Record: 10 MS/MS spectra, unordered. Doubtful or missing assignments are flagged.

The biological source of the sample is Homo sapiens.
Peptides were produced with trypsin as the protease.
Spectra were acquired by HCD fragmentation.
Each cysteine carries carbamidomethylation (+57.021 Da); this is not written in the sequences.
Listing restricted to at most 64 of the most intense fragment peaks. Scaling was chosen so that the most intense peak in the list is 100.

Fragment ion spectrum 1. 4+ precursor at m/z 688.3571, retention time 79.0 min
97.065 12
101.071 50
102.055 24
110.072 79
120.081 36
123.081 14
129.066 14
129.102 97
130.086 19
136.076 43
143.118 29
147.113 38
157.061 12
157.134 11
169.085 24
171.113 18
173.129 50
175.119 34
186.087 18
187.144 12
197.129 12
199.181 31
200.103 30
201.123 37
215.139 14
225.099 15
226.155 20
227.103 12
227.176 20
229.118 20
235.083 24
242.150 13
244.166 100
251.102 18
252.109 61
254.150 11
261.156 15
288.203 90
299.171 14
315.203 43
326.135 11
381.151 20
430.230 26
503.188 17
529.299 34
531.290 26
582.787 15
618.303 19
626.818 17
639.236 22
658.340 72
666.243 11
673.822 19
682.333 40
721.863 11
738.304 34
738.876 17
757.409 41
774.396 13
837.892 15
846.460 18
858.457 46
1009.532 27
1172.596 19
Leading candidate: NHEEEVKGLQAQIASSGLTVEVDAPK via the M+1 peak
Confidence: probable
Ion assignments:
imm Q: 101.071
imm E: 102.055
imm H: 110.072
y1-H2O: 129.102
y1-NH3: 130.086
GL-CO internal: 143.118
y1: 147.113
GL internal: 171.113
TV-CO internal: 173.129
LT-CO internal: 187.144
LT-H2O internal: 197.129
QA internal: 200.103
TV internal: 201.123
LT internal: 215.139
y2-H2O: 226.155
EV internal: 229.118
b2-NH3: 235.083
LQ internal: 242.150
y2: 244.166
b2: 252.109
GLQ internal: 299.171
y3: 315.203
b3: 381.151
y4: 430.230
y5: 529.299
b10 2+: 582.787
b11 2+: 618.303
b5: 639.236
y6: 658.340
b12-NH3 2+: 673.822
b12 2+: 682.333
b6: 738.304
b13 2+: 738.876
y7: 757.409
b14 2+: 774.396
y8: 858.457

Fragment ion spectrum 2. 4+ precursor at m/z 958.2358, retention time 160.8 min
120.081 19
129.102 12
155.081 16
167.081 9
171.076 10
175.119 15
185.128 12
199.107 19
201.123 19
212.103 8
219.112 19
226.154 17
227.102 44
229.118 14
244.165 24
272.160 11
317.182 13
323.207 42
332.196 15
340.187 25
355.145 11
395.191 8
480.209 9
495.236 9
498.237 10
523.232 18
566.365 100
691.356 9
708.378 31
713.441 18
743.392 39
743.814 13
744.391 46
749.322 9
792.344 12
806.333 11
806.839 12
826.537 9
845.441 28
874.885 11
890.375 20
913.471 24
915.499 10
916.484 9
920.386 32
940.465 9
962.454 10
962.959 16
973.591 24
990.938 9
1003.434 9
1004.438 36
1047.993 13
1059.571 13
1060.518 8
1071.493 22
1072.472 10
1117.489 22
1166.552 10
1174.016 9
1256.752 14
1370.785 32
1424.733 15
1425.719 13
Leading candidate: [+42.0106]-VEPKSCDKTHTCPPCPAPELLGGPSVFLFPPKPK
Confidence: likely
Other contenders: VEPK[+42.0106]SCDKTHTCPPCPAPELLGGPSVFLFPPKPK [unlikely]; VEPKSCDK[+42.0106]THTCPPCPAPELLGGPSVFLFPPKPK [unlikely]
Ion assignments, assuming the first:
imm F: 120.081
y1-H2O: 129.102
GGP internal: 212.103
y2-H2O: 226.154
y2: 244.165
PPK internal: 323.207
a3: 340.187
CPP internal: 355.145
PAPE internal: 395.191
PPCPA internal: 523.232
y5: 566.365
y6: 713.441
b15 2+: 920.386
y8: 973.591
b17 2+: 1004.438
b19 2+: 1117.489
b20 2+: 1174.016
y11: 1256.752
y13: 1370.785

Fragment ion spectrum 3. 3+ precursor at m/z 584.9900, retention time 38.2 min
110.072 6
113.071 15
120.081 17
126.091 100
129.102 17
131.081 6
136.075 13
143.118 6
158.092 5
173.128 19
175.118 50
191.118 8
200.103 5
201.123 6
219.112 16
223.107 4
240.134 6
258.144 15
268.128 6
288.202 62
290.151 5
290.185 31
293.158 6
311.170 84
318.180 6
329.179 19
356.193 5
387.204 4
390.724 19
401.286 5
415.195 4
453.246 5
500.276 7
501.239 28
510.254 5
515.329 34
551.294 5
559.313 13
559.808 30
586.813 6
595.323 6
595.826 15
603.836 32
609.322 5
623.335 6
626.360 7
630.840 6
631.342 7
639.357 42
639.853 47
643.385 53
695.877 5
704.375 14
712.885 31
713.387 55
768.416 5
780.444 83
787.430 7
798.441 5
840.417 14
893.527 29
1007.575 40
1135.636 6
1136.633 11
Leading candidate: [+42.0106]-ASKFAAQNLHQNLIR
Confidence: probable
Ion assignments:
imm H: 110.072
imm F: 120.081
y1-NH3: 158.092
y1: 175.118
FA-CO internal: 191.118
AQ internal: 200.103
FA internal: 219.112
y2: 288.202
FAA internal: 290.151
b3-H2O: 311.170
b3: 329.179
QNL internal: 356.193
y6 2+: 390.724
y3: 401.286
y4: 515.329
y9-NH3 2+: 559.808
y10-NH3 2+: 595.323
y10 2+: 603.836
y5-NH3: 626.360
y11-NH3 2+: 630.840
y11-NH3 2+ M+1: 631.342
y11 2+: 639.357
y11 2+ M+1: 639.853
y5: 643.385
y12-NH3 2+: 704.375
y12 2+: 712.885
y13-NH3 2+: 768.416
y6: 780.444
y7: 893.527
y8: 1007.575
y9: 1135.636

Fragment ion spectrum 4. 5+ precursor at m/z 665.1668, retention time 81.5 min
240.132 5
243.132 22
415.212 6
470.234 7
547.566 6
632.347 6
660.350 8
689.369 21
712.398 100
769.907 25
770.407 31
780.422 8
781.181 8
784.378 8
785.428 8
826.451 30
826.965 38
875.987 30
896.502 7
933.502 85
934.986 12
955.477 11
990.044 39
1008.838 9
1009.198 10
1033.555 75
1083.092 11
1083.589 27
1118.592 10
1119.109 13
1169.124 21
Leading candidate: ALLETSEKITAVSLDVLDKRLFWIQYNR
Confidence: probable
Ion assignments:
LE internal: 243.132
y16 3+: 689.369
y10 2+: 712.398
y11 2+: 769.907
y11 2+ M+1: 770.407
y12 2+: 826.451
b16-H2O 2+: 826.965
y13 2+: 875.987
y14 2+: 933.502
y15 2+: 990.044
y16 2+: 1033.555
y17 2+: 1083.092
b20-NH3 2+: 1083.589
y18 2+: 1118.592
y19 2+: 1169.124

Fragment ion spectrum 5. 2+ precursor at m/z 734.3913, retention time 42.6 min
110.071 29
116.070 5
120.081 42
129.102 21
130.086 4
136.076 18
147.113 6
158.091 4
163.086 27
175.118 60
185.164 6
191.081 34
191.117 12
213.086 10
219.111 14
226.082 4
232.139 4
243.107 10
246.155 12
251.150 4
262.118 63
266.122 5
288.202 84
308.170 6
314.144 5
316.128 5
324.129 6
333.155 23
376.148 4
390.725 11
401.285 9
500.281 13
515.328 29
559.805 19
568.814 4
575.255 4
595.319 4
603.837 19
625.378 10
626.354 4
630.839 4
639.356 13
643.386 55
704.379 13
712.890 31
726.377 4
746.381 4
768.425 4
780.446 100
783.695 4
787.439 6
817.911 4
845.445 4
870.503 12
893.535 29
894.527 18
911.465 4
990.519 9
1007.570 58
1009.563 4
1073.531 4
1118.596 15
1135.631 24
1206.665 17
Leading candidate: [+43.0058]-FAAQNLHQNLIR
Confidence: confident
Ion assignments:
imm H: 110.071
imm F: 120.081
y1-NH3: 158.091
a1: 163.086
y1: 175.118
b1: 191.081
QN internal: 243.107
LH internal: 251.150
b2: 262.118
HQ internal: 266.122
y2: 288.202
AQN internal: 314.144
b3: 333.155
y6 2+: 390.725
y3: 401.285
y4: 515.328
y9-NH3 2+: 559.805
b5: 575.255
y10-NH3 2+: 595.319
y10 2+: 603.837
y5-NH3: 626.354
y11-NH3 2+: 630.839
y11 2+: 639.356
y5: 643.386
y6: 780.446
y7: 893.535
y8: 1007.570
y9-NH3: 1118.596
y9: 1135.631
y10: 1206.665

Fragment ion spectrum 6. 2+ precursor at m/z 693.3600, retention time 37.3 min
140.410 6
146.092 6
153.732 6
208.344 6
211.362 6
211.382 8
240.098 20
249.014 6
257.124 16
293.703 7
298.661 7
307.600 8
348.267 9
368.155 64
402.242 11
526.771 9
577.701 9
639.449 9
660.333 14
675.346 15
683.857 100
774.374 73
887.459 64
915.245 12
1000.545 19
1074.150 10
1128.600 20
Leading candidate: QQQLLNEENLR via the M+1 peak
Confidence: probable
Ion assignments:
b2-NH3: 240.098
b2: 257.124
b3-NH3: 368.155
y3: 402.242
y5: 660.333
precursor-H2O 2+: 683.857
y6: 774.374
y7: 887.459
y8: 1000.545
y9: 1128.600

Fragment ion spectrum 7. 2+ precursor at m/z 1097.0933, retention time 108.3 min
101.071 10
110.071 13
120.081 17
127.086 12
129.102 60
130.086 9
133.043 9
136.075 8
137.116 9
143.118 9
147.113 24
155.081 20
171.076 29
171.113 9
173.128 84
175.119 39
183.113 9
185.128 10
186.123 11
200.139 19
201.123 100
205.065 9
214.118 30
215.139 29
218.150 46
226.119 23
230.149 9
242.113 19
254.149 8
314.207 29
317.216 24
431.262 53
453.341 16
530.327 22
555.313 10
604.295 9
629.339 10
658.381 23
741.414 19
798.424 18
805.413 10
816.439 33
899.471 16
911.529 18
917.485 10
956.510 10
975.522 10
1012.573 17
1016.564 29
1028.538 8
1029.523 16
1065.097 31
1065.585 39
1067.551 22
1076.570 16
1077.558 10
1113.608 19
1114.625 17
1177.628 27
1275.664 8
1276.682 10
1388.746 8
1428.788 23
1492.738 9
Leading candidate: TVLTGTKDTVTTGLM[+15.9949]GAVNVAK
Confidence: confident
Ion assignments:
y1-H2O: 129.102
y1-NH3: 130.086
GL-CO internal: 143.118
y1: 147.113
GL internal: 171.113
a2: 173.128
b2-H2O: 183.113
VN-CO internal: 186.123
y2-H2O: 200.139
b2: 201.123
M[+15.9949]G internal: 205.065
VN internal: 214.118
LT internal: 215.139
y2: 218.150
TK internal: 230.149
b3: 314.207
y3: 317.216
y4: 431.262
y5: 530.327
b6-H2O: 555.313
b13-H2O 2+: 629.339
y7: 658.381
b8-H2O: 798.424
y8: 805.413
b8: 816.439
b9-H2O: 899.471
y10-CH4SO: 911.529
b9: 917.485
y10: 975.522
y11-CH4SO: 1012.573
b10: 1016.564
y11: 1076.570
y12: 1177.628
b13: 1275.664
y13: 1276.682
b14: 1388.746
y15: 1492.738

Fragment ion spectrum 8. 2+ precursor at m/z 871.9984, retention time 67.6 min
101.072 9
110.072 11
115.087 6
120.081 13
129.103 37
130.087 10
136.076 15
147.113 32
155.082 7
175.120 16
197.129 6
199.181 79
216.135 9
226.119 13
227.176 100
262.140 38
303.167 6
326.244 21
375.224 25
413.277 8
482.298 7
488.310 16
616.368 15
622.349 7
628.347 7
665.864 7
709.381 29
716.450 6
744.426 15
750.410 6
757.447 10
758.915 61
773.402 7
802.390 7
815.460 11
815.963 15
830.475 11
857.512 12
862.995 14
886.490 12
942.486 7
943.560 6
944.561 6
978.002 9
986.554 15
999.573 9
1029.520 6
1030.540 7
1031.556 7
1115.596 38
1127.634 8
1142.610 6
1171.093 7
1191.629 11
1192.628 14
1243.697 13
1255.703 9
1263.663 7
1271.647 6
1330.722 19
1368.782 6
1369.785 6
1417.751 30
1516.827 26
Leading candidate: IIVSSKEEIQQLLDK
Confidence: confident
Ion assignments:
imm Q: 101.072
y1-H2O: 129.103
y1-NH3: 130.087
y1: 147.113
a2: 199.181
SK internal: 216.135
b2: 227.176
y2: 262.140
SSK internal: 303.167
b3: 326.244
y3: 375.224
b4: 413.277
b5-H2O: 482.298
y4: 488.310
y5: 616.368
y10 2+: 622.349
b11 2+: 628.347
y11 2+: 665.864
y12 2+: 709.381
y6: 744.426
b7: 757.447
y13 2+: 758.915
y14 2+: 815.460
y14 2+ M+1: 815.963
y7: 857.512
precursor-H2O 2+: 862.995
b8: 886.490
y8: 986.554
b9: 999.573
y9: 1115.596
b10: 1127.634
y10: 1243.697
y11: 1330.722
b12: 1368.782
b12 M+1: 1369.785
y12: 1417.751
y13: 1516.827

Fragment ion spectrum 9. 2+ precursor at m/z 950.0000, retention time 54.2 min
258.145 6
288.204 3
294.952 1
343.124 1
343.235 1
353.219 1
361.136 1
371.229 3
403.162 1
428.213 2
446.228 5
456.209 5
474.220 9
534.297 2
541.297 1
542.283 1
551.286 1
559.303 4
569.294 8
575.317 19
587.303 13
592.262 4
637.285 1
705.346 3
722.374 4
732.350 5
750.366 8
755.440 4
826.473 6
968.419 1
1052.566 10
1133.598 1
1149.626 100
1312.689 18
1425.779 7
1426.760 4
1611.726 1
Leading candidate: N[+0.9840]TSGLLYPPEAPELQIR
Confidence: confident
Ion assignments:
SGL internal: 258.145
y2: 288.204
b4-H2O: 343.124
b4: 361.136
SGLL internal: 371.229
a5: 446.228
b5-H2O: 456.209
b5: 474.220
b6-H2O: 569.294
y10 2+: 575.317
b6: 587.303
a7: 722.374
b7-H2O: 732.350
b7: 750.366
y6: 755.440
y7: 826.473
y9: 1052.566
y10: 1149.626
y11: 1312.689
y12: 1425.779

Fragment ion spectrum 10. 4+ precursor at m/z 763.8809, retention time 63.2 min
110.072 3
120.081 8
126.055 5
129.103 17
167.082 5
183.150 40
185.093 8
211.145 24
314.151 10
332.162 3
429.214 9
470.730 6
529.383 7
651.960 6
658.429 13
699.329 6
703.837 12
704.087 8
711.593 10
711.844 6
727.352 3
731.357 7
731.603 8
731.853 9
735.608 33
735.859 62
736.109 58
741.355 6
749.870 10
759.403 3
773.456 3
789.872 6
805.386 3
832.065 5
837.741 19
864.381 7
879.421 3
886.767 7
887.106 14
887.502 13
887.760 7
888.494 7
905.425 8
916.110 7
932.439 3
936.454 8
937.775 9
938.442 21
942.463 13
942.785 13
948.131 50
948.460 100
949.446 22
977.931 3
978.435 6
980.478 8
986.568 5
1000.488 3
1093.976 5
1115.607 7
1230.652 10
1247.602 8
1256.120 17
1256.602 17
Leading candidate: LPPSFPGNKDELMQHMDEVNDELIRK
Confidence: confident
Ion assignments:
imm H: 110.072
imm F: 120.081
y1-H2O: 129.103
a2: 183.150
b2: 211.145
PSF-H2O internal: 314.151
PSF internal: 332.162
PPSF internal: 429.214
y4: 529.383
y5: 658.429
y25 4+: 735.608
y25 4+ M+1: 735.859
y25 4+ M+2: 736.109
y12-NH3 2+: 741.355
y12 2+: 749.870
y6: 773.456
y20 3+: 805.386
y21 3+: 837.741
y14 2+: 879.421
y22 3+: 886.767
y22 3+ M+1: 887.106
y7: 887.502
y24 3+: 948.131
y24 3+ M+1: 948.460
y25 3+: 980.478
y8: 986.568
y16 2+: 1000.488
y9: 1115.607
y10: 1230.652
y21-NH3 2+: 1247.602
y21 2+: 1256.120